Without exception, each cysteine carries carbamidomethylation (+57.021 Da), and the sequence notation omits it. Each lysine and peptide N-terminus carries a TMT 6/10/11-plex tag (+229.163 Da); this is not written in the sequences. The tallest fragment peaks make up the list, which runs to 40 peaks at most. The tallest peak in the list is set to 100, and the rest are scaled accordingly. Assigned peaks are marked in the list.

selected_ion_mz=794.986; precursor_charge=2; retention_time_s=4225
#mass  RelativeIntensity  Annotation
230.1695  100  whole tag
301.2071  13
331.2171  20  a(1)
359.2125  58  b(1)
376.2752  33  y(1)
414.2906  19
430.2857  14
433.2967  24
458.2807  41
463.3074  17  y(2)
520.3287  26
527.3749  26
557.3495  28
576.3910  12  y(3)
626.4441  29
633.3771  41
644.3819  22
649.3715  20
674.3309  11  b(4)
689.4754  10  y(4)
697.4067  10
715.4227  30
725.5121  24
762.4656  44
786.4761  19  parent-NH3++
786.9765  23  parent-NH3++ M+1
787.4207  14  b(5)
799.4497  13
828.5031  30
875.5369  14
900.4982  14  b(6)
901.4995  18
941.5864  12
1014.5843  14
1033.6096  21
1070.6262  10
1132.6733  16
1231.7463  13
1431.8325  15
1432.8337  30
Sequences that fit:
1. ENNSLLLLSK (confidence 99%)
Elemental formula: C65[13C]8H127N15[15N]2O21 | Theoretical neutral mass: 1587.9602 Da | Bonds covered: 7 of 9 | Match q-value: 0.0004 | Protein match: Biorientation of chromosomes in cell division protein 1-like 1 (Bod1l, E9Q6J5) | Residues: 294-303 | Protein's organism: Mus musculus
Likely also present: EVVSAIIESGK (2+, m/z 795.48): y(2) 433.2967; b(2) 458.2807; y(3) 520.3287; b(3) 557.3495; b(4) 644.3819; y(4) 649.3715; b(5) 715.4227; b(6) 828.5031; y(6) 875.5369; b(7) 941.5864; y(8) 1033.6096; b(8) 1070.6262; y(9) 1132.6733; y(10) 1231.7463

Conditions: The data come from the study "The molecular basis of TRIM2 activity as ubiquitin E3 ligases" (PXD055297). Species in the dataset: Homo sapiens and Mus musculus. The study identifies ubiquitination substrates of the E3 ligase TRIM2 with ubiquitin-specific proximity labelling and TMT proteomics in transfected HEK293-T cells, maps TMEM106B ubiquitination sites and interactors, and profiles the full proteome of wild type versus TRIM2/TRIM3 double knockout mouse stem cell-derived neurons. Experimental condition: method: TMT isobaric labelling, high pH reversed-phase fractionation, nanoLC-MS/MS DDA; fraction: fraction 3. Digestion: trypsin. The technique used to fragment the peptides was HCD.